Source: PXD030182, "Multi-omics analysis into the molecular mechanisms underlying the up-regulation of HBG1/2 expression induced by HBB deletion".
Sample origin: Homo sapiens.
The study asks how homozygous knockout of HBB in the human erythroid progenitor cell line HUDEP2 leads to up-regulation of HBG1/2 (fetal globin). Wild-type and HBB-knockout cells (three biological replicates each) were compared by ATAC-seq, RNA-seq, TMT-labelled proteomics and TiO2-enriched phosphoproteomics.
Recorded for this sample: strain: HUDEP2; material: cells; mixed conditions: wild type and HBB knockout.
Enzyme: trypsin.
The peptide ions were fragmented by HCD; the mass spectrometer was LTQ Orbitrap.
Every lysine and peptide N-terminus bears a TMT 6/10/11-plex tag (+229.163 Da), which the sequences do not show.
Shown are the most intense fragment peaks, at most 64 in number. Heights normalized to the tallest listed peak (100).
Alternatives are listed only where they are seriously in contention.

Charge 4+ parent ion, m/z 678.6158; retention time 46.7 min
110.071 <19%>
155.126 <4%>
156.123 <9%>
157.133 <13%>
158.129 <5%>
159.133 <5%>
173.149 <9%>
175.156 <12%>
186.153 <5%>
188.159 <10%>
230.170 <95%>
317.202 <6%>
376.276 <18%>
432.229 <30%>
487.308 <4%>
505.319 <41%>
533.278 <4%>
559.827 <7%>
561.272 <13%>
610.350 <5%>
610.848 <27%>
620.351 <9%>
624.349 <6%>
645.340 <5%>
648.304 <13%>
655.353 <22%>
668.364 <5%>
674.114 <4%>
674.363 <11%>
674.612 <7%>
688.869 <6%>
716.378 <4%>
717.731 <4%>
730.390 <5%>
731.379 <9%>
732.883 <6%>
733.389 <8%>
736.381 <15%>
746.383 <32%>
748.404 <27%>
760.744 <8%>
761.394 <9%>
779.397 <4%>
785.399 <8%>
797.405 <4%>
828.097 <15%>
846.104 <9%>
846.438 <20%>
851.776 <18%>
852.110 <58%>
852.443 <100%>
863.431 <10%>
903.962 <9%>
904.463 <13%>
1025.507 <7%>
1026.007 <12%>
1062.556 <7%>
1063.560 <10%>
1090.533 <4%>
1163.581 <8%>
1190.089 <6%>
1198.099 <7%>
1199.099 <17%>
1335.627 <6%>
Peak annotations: y1 +K = 376.276 | y2 +E = 505.319 | y3 +D = 620.351 | y4 +Q = 748.404 | y5 +D = 863.431 | y6 2+ +K = 610.848 | y7 2+ +D = 668.364 | y8 2+ +E = 732.883 | y9 2+ +E = 797.405 | y12 3+ +SIK = 717.731 | y13 3+ +E = 760.744 | b1 +S = 317.202 | b2 +D = 432.229 | b3 +E = 561.272 | b4 +S = 648.304 | b5 +I = 761.394 | b6 2+ +K = 559.827 | b7 2+ +E = 624.349 | b8 2+ +E = 688.869 | b9 2+ +D = 746.383 | b11 3+ +KD = 655.353 | b13 3+ +QD = 736.381 | b14 3+ +E = 779.397 | y2-H2O = 487.308 | y4-H2O = 730.390 | y4-NH3 = 731.379 | a3 = 533.278 | a5 = 733.389 | p-H2O 4+ = 674.114 | p-NH3 4+ = 674.363 | internal DKDQ = 716.378 | tag ion = 230.170 | p-NH3 4+ M+1 = 674.612
Top hit: SDESIKEEDKDQDEK
Assignment confidence: firm, 99%
Modified residues: only the fixed ones; Theoretical neutral mass: 2710.4320 Da; Precursor error: +0.8 ppm; Matched intensity: 52%; Bonds covered: 14 of 14; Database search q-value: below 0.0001; From protein: DNA (cytosine-5)-methyltransferase 1 (DNMT1, P26358); Location: 189-203; Organism: Homo sapiens; Order taken from the database: none